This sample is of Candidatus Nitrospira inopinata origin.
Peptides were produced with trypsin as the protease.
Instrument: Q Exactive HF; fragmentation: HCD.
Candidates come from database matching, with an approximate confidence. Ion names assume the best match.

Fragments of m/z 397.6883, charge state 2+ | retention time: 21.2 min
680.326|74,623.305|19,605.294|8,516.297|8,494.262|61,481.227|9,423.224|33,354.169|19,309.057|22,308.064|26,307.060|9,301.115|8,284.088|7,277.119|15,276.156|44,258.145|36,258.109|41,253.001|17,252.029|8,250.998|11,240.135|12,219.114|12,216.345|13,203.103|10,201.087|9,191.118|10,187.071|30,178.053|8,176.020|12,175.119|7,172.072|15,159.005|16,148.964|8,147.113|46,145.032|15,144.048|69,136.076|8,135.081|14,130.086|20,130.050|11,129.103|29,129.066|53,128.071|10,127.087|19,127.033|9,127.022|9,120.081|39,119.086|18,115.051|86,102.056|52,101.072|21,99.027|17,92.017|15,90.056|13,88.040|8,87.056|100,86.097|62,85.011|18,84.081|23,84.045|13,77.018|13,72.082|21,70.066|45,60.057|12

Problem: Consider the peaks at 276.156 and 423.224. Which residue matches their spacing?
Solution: The gap comes to 147.068. The residue that fits is phenylalanine (F), residue mass 147.068.

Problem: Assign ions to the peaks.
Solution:
* 147.113 = y1 +K
* 276.156 = y2 +E
* 423.224 = y3 +F
* 494.262 = y4 +A
* 623.305 = y5 +E
* 680.326 = y6 +G
* 115.051 = b1 +[Carbamyl]-A
* 172.072 = b2 +G
* 301.115 = b3 +E
* 129.103 = y1-H2O
* 130.086 = y1-NH3
* 258.145 = y2-H2O
* 605.294 = y5-H2O
* 87.056 = a1
* 258.109 = int(GEA)
* 84.045 = imm(E-H2O)
* 84.081 = imm(K-NH3)
* 102.056 = imm(E)
* 120.081 = imm(F)

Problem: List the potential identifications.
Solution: {"[Carbamyl]-AGEAFEK": "90%"}

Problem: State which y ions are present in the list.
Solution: y1, y2, y3, y4, y5 and y6.

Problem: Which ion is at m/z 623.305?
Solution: m/z 623.305 is labelled y5, which refers to the last 5 residues (EAFEK), charge 1+.

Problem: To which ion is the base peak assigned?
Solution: m/z 87.056 is a1: the first residue (A), charge 1+, minus CO.

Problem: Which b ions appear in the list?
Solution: b1, b2 and b3.